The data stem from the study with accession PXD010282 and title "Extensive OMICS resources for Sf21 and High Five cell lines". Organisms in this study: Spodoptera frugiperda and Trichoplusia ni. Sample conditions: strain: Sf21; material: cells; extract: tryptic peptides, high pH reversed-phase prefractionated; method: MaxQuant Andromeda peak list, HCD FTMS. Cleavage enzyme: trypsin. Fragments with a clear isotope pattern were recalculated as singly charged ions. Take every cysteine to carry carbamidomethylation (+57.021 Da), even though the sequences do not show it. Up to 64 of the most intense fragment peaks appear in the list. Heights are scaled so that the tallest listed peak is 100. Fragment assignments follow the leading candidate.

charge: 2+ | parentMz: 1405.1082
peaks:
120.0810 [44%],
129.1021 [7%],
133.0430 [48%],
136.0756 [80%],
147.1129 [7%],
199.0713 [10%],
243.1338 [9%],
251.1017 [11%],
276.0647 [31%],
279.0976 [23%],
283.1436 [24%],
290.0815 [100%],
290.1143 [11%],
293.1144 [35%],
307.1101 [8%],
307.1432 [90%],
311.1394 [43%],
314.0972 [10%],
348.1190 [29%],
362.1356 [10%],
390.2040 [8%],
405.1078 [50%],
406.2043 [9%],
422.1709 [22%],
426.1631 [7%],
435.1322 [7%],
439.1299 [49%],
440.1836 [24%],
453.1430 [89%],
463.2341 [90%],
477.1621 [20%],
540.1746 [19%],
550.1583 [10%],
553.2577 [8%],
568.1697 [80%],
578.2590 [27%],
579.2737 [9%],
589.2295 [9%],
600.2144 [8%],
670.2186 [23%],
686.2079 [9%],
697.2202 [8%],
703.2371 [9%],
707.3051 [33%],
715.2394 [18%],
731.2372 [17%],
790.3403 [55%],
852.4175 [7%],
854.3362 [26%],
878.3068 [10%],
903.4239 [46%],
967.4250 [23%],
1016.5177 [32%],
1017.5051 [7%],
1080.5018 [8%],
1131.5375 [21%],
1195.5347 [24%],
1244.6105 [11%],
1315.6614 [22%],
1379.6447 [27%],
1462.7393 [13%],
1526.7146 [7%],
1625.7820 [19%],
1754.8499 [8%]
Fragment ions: imm(F) (120.0810), y1-H2O (129.1021), imm(C(cam)) (133.0430), imm(Y) (136.0756), y1 (147.1129), IE internal (243.1338), a2 (251.1017), DC internal (276.0647), b2 (279.0976), YF-CO internal (283.1436), CE internal (290.0815), y2-NH3 (290.1143), EY internal (293.1144), y2 (307.1432), YF internal (311.1394), FIE internal (390.2040), DCE internal (405.1078), y3 (406.2043), EYF-H2O internal (422.1709), CEY-H2O internal (435.1322), b3 (439.1299), EYF internal (440.1836), CEY internal (453.1430), y4 (463.2341), a4 (540.1746), b4-H2O (550.1583), b4 (568.1697), y5 (578.2590), CEYF internal (600.2144), a5 (703.2371), y6 (707.3051), b5 (731.2372), y7-CH4SO (790.3403), y7 (854.3362), b6 (878.3068), y8-CH4SO (903.4239), y8 (967.4250), y9 (1080.5018), y10-CH4SO (1131.5375), y10 (1195.5347), y12-CH4SO (1315.6614), y12 (1379.6447), y13 (1526.7146), y14-CH4SO (1625.7820)
Call: YDCEYFIEYFALDLLM(ox)EDGVCK (0.99)
Modified residues: oxidation on M16; Calculated mass: 2808.2009 Da; Intensity explained: 85%; Bonds covered: 17 of 21; Neutral mass: 2808.202 Da; Order taken from the database: Y1-D2, I7-Y9, A11-L12